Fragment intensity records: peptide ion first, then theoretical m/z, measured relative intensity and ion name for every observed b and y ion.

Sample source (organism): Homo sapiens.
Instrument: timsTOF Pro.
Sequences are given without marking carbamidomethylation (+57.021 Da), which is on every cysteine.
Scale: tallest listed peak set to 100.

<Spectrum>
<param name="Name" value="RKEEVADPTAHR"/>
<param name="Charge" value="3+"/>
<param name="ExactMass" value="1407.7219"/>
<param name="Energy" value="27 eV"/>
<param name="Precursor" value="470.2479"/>
<productMz>272.148 383.215 414.246 414.714 484.263 543.289 549.283 581.315 696.342 713.394 767.379 828.421</productMz>
<int>79 48 99 54 42 34 41 100 51 49 10 62</int>
<ann>"b4^2" "y3" "b3" "b7^2" "y4" "b4" "b10^2" "y5" "y6" "b6" "y7" "b7"</ann>
</Spectrum>

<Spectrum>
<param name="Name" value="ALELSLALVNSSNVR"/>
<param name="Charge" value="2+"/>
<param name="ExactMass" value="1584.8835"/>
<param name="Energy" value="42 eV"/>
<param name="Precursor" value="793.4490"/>
<productMz>314.171 427.255 475.262 514.287 627.371 676.337 698.408 775.406 811.492 888.490 910.561 959.527 1072.611 1159.643 1272.727 1401.770</productMz>
<int>32 31 24 29 28 31 17 100 34 31 21 57 21 15 16 20</int>
<ann>"b3" "b4" "y4" "b5" "b6" "y6" "b7" "y7" "b8" "y8" "b9" "y9" "y10" "y11" "y12" "y13"</ann>
</Spectrum>

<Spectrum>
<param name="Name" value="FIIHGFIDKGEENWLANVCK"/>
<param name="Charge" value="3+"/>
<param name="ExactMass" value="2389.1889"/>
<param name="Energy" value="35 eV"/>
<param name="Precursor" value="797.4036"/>
<productMz>307.143 406.212 511.303 520.255 591.292 629.335 693.856 704.376 715.393 750.878 828.477 843.917 890.455 900.459 911.943 940.454 992.999 1004.498 1008.983 1042.534 1065.526 1071.599 1128.620 1133.541 1319.605</productMz>
<int>29 58 45 56 19 71 88 58 45 47 50 68 14 35 35 100 79 13 63 54 52 28 27 29 46</int>
<ann>"y2" "y3" "b4" "y4" "y5" "b11^2" "b12^2" "y6" "b6" "b13^2" "b7" "b14^2" "y7" "b15^2" "y15^2" "y16^2" "b17^2" "y8" "y17^2" "b18^2" "y18^2" "b9" "b10" "y9" "y11"</ann>
</Spectrum>

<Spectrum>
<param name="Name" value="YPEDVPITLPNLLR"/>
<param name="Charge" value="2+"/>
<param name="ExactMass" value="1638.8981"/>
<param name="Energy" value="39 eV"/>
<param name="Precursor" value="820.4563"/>
<productMz>505.193 604.261 725.467 826.515 915.446 1036.651 1135.720 1352.710</productMz>
<int>36 100 32 48 48 45 39 23</int>
<ann>"b4" "b5" "y6" "y7" "b8" "y9" "y10" "b12"</ann>
</Spectrum>

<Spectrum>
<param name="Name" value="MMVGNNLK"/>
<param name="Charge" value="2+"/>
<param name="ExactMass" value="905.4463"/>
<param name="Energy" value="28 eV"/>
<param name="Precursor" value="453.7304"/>
<productMz>260.197 374.240 488.283 545.304 644.373 775.413</productMz>
<int>57 100 29 6 53 52</int>
<ann>"y2" "y3" "y4" "y5" "y6" "y7"</ann>
</Spectrum>

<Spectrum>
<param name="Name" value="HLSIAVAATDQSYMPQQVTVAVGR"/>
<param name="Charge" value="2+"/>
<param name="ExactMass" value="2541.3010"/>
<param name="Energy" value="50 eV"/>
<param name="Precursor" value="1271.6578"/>
<productMz>402.246 522.303 602.362 621.372 692.409 763.446 864.494 1054.600 1107.579</productMz>
<int>45 36 99 70 94 38 39 100 46</int>
<ann>"y4" "b5" "y6" "b6" "b7" "b8" "b9" "y10" "b11"</ann>
</Spectrum>

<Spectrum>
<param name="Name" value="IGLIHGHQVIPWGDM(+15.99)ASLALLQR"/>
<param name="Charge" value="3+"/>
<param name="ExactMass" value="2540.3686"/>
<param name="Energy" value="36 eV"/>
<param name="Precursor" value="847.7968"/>
<productMz>284.197 397.281 416.262 428.743 478.277 529.346 534.340 534.819 567.303 583.346 591.361 600.383 676.385 688.853 713.467 737.380 793.922 800.499 856.479 871.446 871.536 955.547 971.504 976.015 1004.525 1018.571 1068.631 1073.055 1133.598 1184.136 1190.620 1214.650 1351.763 1376.699 1473.752</productMz>
<int>43 43 50 85 62 62 17 62 89 46 54 45 50 39 25 100 54 58 47 57 37 30 47 70 60 47 53 67 49 43 37 25 24 47 29</int>
<ann>"b3" "b4" "y3" "b8^2" "b9^2" "y4" "b5" "b10^2" "y10^2" "b11^2" "b6" "y5" "b12^2" "y12^2" "y6" "y13^2" "y14^2" "y7" "b8" "b16^2" "y8" "b9" "b18^2" "y17^2" "y18^2" "y9" "b10" "y19^2" "y10" "b22^2" "y11" "y22^2" "b12" "y12" "y13"</ann>
</Spectrum>

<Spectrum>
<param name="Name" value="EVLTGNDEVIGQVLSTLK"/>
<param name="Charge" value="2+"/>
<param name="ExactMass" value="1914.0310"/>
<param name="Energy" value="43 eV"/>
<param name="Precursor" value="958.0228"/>
<productMz>229.118 260.197 342.202 443.250 448.277 500.271 561.361 614.314 660.429 729.341 788.488 845.509 858.384 957.452 958.593 1057.662 1070.536 1186.704 1301.731 1354.685 1415.774 1467.769 1472.796 1573.843</productMz>
<int>41 58 26 33 58 51 78 66 42 38 27 100 17 21 65 41 42 62 30 18 34 23 20 14</int>
<ann>"b2" "y2" "b3" "b4" "y4" "b5" "y5" "b6" "y6" "b7" "y7" "y8" "b8" "b9" "y9" "y10" "b10" "y11" "y12" "b13" "y13" "b14" "y14" "y15"</ann>
</Spectrum>

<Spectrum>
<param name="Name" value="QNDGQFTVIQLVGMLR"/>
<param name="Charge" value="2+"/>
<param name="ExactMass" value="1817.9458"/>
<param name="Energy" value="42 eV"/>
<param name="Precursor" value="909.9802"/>
<productMz>358.136 415.157 476.265 543.216 575.333 688.417 690.284 791.332 816.476 890.400 929.560 1028.629 1129.676 1276.745 1343.695 1404.803 1461.825 1576.852 1690.895</productMz>
<int>88 88 87 76 27 68 41 32 100 62 93 79 76 45 19 38 47 7 53</int>
<ann>"b3" "b4" "y4" "b5" "y5" "y6" "b6" "b7" "y7" "b8" "y8" "y9" "y10" "y11" "b12" "y12" "y13" "y14" "y15"</ann>
</Spectrum>